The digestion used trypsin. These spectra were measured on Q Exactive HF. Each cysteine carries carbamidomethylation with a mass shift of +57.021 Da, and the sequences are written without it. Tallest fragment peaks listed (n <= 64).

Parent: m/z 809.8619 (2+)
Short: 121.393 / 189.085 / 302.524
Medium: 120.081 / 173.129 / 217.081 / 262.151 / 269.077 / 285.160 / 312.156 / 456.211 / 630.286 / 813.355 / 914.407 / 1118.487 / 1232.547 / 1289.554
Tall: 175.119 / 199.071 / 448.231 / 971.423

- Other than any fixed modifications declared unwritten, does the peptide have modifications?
  Modifications to report: none.

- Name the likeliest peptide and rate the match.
  ESLGNFGTSYDWSR
ID confidence: almost certain

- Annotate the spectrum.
  * 120.081 = imm. F
* 175.119 = y1
* 189.085 = a2
* 199.071 = b2-H2O
* 217.081 = b2
* 262.151 = y2
* 312.156 = b3-H2O
* 448.231 = y3
* 630.286 = b6-H2O
* 813.355 = y6
* 914.407 = y7
* 971.423 = y8
* 1118.487 = y9
* 1232.547 = y10
* 1289.554 = y11

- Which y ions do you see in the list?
  y1, y2, y3, y6, y7, y8, y9, y10 and y11.

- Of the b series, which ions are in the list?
  b2.